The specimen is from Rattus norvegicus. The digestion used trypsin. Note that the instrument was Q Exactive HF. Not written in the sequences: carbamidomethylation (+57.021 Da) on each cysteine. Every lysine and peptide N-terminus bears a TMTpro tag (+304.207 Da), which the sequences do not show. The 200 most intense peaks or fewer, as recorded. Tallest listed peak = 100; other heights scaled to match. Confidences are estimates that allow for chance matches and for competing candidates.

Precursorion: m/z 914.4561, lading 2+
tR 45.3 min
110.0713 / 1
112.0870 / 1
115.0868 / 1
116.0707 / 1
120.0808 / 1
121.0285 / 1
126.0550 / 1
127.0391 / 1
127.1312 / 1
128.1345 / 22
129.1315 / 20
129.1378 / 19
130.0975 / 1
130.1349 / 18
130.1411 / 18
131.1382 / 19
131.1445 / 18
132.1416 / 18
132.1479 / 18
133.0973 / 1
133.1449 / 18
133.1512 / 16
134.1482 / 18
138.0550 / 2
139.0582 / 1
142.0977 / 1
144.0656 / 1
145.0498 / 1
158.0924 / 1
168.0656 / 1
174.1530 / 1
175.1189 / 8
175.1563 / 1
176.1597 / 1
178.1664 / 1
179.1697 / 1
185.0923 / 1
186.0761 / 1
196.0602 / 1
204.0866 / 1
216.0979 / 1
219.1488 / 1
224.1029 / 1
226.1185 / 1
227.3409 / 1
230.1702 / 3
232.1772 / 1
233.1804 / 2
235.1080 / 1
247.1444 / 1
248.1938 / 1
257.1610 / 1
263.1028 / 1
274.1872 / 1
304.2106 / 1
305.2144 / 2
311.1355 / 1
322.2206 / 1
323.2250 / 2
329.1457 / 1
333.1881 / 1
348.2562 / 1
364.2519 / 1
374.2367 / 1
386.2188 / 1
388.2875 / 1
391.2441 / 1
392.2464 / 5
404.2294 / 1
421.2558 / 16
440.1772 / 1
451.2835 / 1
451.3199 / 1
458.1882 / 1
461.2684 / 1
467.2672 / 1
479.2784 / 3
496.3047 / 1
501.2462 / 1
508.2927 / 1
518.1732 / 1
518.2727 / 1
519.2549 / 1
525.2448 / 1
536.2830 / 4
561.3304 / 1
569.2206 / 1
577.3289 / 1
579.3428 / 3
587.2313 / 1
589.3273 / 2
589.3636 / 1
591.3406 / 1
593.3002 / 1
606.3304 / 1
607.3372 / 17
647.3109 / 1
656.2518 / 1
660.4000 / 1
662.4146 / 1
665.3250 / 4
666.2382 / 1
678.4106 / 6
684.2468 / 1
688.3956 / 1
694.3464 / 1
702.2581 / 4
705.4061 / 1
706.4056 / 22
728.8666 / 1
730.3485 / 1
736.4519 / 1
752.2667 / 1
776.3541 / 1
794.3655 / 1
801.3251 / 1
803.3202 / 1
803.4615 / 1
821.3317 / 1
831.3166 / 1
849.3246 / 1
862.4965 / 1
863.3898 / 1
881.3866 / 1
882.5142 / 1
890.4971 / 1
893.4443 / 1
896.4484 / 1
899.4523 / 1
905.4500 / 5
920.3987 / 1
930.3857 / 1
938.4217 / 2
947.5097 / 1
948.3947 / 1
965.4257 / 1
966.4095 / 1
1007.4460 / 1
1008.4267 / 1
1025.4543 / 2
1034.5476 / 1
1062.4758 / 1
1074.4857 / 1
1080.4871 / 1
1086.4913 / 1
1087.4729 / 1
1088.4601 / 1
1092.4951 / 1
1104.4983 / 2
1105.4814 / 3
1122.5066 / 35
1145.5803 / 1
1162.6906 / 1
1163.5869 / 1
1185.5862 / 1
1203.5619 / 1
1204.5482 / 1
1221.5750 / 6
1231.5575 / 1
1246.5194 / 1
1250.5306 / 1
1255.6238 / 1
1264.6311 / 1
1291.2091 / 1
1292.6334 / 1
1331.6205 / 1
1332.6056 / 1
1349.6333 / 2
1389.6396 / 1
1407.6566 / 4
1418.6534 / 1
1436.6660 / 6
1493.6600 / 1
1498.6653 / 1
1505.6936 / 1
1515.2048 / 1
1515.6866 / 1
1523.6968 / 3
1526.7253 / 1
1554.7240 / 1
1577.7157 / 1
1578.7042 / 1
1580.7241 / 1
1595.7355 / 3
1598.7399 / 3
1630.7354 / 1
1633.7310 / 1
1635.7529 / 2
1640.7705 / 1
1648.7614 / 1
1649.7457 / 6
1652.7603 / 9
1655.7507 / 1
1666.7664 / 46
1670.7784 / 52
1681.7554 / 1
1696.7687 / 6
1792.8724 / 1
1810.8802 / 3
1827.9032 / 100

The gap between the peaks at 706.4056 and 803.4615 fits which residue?
The step is 97.0559; proline (P) has residue mass 97.0528 and matches it.

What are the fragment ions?
175.1189: y1 +R; 274.1872: y2 +V; 421.2558: y3 +F; 536.2830: y4 +D; 665.3250: y5 +E; 794.3655: y6 +E; 938.4217: y8 +GS; 1025.4543: y9 +S; 1122.5066: y10 +P; 1221.5750: y11 +V; 1349.6333: y12 +Q; 1436.6660: y13 +S; 392.2464: b1 +S; 479.2784: b2 +S; 607.3372: b3 +Q; 706.4056: b4 +V; 803.4615: b5 +P; 890.4971: b6 +S; 947.5097: b7 +G; 1034.5476: b8 +S; 1163.5869: b9 +E; 1292.6334: b10 +E; 1407.6566: b11 +D; 1554.7240: b12 +F; 158.0924: y1-NH3; 257.1610: y2-NH3; 404.2294: y3-NH3; 518.2727: y4-H2O; 519.2549: y4-NH3; 647.3109: y5-H2O; 776.3541: y6-H2O; 863.3898: y7-H2O; 1007.4460: y9-H2O; 1008.4267: y9-NH3; 1104.4983: y10-H2O; 1105.4814: y10-NH3; 1203.5619: y11-H2O; 1204.5482: y11-NH3; 1331.6205: y12-H2O; 1332.6056: y12-NH3; 1418.6534: y13-H2O; 461.2684: b2-H2O; 589.3273: b3-H2O; 688.3956: b4-H2O; 1145.5803: b9-H2O; 1389.6396: b11-H2O; 364.2519: a1; 451.2835: a2; 579.3428: a3; 678.4106: a4; 862.4965: a6; 1264.6311: a10; 1526.7253: a12; 905.4500: prec-H2O^2; 1827.9032: prec; 329.1457: internal PSGS; 458.1882: internal PSGSE; 587.2313: internal PSGSEE; 112.0870: imm. R-NH3; 120.0808: imm. F; 305.2144: whole tag; 127.1312: reporter; 128.1345: reporter; 129.1315: reporter; 129.1378: reporter; 130.1349: reporter; 130.1411: reporter; 131.1382: reporter; 131.1445: reporter; 132.1416: reporter; 132.1479: reporter; 133.1449: reporter; 133.1512: reporter; 134.1482: reporter

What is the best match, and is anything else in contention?
1. SSQVPSGSEEDFVR [very high, 99%]